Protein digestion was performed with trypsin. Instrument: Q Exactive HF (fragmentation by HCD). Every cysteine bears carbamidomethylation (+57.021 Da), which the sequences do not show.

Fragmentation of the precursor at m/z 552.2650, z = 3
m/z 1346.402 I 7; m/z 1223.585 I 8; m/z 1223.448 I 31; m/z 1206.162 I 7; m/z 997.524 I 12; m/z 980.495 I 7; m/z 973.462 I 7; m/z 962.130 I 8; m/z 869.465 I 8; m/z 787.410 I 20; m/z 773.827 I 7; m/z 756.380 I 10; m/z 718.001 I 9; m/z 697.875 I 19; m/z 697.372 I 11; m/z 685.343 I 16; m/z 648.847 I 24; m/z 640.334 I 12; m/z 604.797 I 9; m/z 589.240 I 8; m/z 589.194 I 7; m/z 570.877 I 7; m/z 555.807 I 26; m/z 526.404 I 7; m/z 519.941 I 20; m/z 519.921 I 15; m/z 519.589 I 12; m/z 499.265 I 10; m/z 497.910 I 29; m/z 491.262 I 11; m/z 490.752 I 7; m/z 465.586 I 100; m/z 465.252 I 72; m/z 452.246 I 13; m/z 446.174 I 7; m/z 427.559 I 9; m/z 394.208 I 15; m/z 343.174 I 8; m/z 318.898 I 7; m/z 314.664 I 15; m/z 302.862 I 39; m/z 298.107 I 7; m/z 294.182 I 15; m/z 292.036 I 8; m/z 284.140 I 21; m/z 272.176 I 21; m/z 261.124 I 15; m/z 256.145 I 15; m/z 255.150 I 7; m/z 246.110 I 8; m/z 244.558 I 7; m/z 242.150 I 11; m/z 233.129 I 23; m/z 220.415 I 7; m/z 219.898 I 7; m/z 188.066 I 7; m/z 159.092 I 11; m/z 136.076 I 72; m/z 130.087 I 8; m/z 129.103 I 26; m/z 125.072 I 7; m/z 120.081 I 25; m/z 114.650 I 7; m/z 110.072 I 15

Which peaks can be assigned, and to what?
294.18 -> y(2) +FK, 589.24 -> y(5) +AGS[+79.9663], 604.80 -> y(11) 2+, 497.91 -> y(13) 3+ +PW, 261.12 -> b(2) +YP, 129.10 -> y(1)-H2O, 130.09 -> y(1)-NH3, 491.26 -> y(5)-H3PO4, 314.66 -> y(6)-H3PO4 2+, 685.34 -> y(7)-H3PO4, 343.17 -> y(7)-H3PO4 2+, 756.38 -> y(8)-H3PO4, 869.47 -> y(9)-H3PO4, 997.52 -> y(10)-H3PO4, 499.27 -> y(10)-H3PO4 2+, 555.81 -> y(11)-H3PO4 2+, 648.85 -> y(12)-H3PO4 2+, 697.37 -> y(13)-H3PO4 2+, 233.13 -> a(2), 242.15 -> LAG internal, 110.07 -> imm. H, 120.08 -> imm. F, 136.08 -> imm. Y, 159.09 -> imm. W, 697.88 -> y(13)-H3PO4 2+ isotope

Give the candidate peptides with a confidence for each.
YPWIQLAGHAGS[+79.9663]FK
Estimated probability: 99%